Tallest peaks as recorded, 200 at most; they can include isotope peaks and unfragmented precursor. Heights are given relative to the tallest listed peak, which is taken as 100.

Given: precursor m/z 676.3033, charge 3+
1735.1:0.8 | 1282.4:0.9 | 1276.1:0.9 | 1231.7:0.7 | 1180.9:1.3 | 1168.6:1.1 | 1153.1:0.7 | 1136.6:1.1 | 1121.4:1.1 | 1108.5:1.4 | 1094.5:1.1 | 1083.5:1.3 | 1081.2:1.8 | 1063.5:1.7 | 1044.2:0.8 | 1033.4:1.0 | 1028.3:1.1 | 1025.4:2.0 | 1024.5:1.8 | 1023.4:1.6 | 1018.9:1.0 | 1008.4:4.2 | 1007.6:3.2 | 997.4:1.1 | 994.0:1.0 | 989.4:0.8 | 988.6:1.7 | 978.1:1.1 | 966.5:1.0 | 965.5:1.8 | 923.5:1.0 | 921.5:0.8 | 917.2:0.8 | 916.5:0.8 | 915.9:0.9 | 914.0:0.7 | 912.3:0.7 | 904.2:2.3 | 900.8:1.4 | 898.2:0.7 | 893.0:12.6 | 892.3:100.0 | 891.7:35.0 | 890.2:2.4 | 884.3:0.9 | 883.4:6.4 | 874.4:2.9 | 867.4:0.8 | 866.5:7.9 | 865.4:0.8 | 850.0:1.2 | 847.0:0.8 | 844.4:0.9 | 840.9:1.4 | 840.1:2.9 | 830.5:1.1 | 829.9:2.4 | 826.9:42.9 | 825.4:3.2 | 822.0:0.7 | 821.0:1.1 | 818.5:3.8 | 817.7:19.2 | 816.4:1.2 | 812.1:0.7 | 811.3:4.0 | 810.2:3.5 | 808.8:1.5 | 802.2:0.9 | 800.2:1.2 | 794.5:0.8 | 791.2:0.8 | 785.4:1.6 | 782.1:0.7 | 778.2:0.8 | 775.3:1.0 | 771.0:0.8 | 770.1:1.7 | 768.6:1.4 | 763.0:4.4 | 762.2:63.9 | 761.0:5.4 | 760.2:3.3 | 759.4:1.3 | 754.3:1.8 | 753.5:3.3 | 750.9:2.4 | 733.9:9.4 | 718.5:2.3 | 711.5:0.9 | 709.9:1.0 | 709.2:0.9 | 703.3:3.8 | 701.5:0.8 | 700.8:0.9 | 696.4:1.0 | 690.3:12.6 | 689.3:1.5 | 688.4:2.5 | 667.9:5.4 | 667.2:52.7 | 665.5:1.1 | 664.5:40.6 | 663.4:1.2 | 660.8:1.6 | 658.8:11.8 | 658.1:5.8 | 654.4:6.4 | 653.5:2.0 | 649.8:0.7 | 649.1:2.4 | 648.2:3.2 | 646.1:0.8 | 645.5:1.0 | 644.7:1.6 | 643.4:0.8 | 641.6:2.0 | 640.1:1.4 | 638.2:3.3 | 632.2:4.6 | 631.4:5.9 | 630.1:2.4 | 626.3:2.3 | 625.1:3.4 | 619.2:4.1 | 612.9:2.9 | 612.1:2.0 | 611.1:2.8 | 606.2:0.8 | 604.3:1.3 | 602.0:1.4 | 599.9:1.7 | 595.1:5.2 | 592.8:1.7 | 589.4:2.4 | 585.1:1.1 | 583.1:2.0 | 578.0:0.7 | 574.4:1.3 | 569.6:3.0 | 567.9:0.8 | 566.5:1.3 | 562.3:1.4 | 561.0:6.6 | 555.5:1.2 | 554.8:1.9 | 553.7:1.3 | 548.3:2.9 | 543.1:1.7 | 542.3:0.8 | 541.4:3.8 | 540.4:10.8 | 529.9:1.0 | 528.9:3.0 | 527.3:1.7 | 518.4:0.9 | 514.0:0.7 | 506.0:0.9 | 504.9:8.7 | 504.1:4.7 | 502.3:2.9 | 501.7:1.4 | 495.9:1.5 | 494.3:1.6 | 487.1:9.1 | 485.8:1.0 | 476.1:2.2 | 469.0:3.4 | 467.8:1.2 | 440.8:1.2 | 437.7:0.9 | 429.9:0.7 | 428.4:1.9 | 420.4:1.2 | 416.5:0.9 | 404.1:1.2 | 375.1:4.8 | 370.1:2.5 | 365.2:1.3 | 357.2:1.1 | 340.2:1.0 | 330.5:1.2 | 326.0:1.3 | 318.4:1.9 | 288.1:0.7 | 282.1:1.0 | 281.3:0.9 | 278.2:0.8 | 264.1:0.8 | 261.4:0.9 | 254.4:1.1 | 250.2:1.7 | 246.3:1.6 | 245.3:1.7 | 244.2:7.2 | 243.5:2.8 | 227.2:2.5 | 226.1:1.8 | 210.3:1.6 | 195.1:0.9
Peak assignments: y4 at 502.3; y5 +E at 631.4; y12²⁺ at 690.3; y13²⁺ +S at 733.9; y14²⁺ +G at 762.2; y15²⁺ +E at 826.9; y16²⁺ +M at 892.3; b2 +DQ at 244.2; b3 +M at 375.1; b4 +E at 504.1; b5 +G at 561.0; b6 +S at 648.2; y15-H2O²⁺ at 817.7; b4-NH3 at 487.1; b6-H2O at 630.1
Possible identities:
1) DQMEGSPNSSESFEHIAR(+6), probability 99%
PTMs: a heavy SILAC label on R18
Molecular formula: C76[13C]6H125N25O33S
Calculated monoisotopic mass: 2025.8794 Da
Error: +4.3 ppm
Backbone bonds with an ion: 7 of 17
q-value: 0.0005
Protein's organism: Mus musculus
Precursor neutral mass: 2025.888 Da

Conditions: Species of origin: Mus musculus. Sample details: strain: TtT/GF; material: cultured cells; silac mix: vehicle (light) and SB431542 TGFβ receptor I inhibitor (heavy); fraction: fraction 2. The proteins were cleaved with trypsin. MS used: LTQ Orbitrap. Fragment masses are of low resolution, good to about 0.5 m/z.